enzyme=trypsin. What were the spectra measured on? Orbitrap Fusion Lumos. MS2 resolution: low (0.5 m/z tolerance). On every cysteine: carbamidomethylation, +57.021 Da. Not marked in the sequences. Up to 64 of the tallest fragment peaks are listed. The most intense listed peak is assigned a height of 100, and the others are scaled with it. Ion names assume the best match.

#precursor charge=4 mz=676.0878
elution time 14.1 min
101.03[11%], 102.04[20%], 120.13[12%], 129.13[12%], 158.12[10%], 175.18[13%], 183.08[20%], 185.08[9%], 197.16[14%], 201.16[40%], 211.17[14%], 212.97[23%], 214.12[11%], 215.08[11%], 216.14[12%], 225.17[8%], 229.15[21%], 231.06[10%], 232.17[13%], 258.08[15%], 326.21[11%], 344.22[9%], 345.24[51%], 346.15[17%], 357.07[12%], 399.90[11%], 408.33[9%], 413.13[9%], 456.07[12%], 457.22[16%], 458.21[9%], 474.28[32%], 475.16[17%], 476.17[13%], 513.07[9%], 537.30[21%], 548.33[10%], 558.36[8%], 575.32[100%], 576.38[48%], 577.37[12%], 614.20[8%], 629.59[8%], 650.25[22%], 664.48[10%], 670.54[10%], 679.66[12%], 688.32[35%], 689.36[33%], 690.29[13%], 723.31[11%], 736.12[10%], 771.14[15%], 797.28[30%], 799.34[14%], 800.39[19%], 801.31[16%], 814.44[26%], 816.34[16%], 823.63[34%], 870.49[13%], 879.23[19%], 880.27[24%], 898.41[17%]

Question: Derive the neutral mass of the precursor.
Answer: 2700.322 Da, calculated as (m/z − 1.00728) × 4.

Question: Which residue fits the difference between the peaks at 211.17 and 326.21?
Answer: Difference 115.04, in line with aspartate (D) (residue mass 115.03).

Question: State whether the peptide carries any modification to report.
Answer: Negative.

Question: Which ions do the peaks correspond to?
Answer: 175.18: y(1) | 232.17: y(2) | 345.24: y(3) | 474.28: y(4) | 575.32: y(5) | 688.32: y(6) | 816.34: y(7) | 211.17: b(2) | 326.21: b(3) | 457.22: b(4) | 629.59: b(16)+++ | 158.12: y(1)-NH3 | 215.08: y(2)-NH3 | 576.38: y(5) M+1

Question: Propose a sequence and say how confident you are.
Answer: LPDMLKDHYPCVSSLEQLTELGR
Confidence: 99%

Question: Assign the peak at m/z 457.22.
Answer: m/z 457.22 is identified as b(4), representing the first 4 residues (LPDM), charge 1+.

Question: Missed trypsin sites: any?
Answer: Yes: after K6 (1 in all).

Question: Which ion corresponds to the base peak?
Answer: What appears at m/z 575.32 is y(5), namely the last 5 residues (TELGR), charge 1+.

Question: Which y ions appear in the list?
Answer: y1, y2, y3, y4, y5, y6 and y7.